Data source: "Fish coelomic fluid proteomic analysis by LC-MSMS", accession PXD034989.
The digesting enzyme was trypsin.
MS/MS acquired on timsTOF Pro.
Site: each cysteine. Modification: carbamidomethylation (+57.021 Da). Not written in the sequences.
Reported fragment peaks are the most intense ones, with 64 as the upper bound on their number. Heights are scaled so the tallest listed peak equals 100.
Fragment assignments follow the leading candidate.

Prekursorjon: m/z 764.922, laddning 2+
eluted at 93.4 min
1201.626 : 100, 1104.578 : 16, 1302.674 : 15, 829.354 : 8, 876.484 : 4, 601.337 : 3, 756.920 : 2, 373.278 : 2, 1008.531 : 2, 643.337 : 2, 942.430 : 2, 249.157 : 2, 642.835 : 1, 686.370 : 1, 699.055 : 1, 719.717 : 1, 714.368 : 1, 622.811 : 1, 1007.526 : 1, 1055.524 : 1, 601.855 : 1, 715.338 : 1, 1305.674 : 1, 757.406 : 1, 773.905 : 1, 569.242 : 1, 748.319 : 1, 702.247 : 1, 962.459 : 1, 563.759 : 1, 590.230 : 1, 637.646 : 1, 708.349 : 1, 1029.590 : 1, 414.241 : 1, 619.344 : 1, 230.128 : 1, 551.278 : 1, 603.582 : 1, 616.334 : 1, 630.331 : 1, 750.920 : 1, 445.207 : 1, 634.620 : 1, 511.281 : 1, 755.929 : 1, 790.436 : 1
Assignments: 373.278 y3, 619.344 y5, 876.484 y8, 1007.526 y9, 1104.578 y10, 1201.626 y11, 1302.674 y12, 601.337 y5-H2O, 642.835 y12-H2O++, 643.337 y12-NH3++, 755.929 precursor-H2O++
Best match: LLTPPMGTVMDLLK, 99%
Mods: none
Molecular formula: C69H121N15O19S2
Theoretical neutral mass: 1527.8405 Da
Explained intensity: 73%
Backbone bonds with an ion: 7 of 13
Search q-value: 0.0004
Source protein: Transforming growth factor-beta-induced protein ig-h3 (LOC109109575, A0A8C1GPF3)
Protein positions: 544-557
Order not fixed by the main ion series: G7-V9, M10-D11, L12-K14